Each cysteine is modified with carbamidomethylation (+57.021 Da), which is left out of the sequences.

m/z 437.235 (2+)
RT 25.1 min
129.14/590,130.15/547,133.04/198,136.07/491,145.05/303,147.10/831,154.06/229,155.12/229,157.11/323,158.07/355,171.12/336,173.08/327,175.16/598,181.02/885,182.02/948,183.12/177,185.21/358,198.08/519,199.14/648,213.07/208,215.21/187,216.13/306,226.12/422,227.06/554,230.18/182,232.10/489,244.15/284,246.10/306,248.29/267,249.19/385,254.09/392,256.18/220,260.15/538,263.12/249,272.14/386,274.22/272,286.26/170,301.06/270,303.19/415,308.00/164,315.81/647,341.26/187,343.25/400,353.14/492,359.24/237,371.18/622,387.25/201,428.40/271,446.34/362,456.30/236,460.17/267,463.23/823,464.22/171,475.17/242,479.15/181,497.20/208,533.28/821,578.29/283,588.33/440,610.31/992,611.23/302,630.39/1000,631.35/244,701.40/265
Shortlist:
  QDPSSVLK (high, 95%)
PTMs: none; Chemical formula: C37H64N10O14; Monoisotopic mass: 872.4603 Da; Matched intensity: 22%; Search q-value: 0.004; Species: Homo sapiens; Peptide ends: one end was not made by the enzyme
Fragment ions:
630.39 y_6
147.10 y_1
533.28 y_5
315.81 y_6++
260.15 y_2
446.34 y_4
216.13 a_2
244.15 b_2
631.35 y_6 isotope
359.24 y_3
497.20 b_5-H2O
341.26 b_3 or y_3-H2O

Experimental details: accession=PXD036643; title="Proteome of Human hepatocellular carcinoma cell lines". The sample originates from Homo sapiens. Recorded for this sample: run type: fraction series; strain: HCCLM3; material: cultured cells; health: hepatocellular carcinoma; medium: DMEM with 10% fetal bovine serum; extract: whole-cell lysate tryptic peptides, high-pH reversed-phase fractionated; fraction: 2. Proteins were digested with trypsin. Instrument: Q Exactive HF, HCD. Fragment tolerance: 0.5 m/z.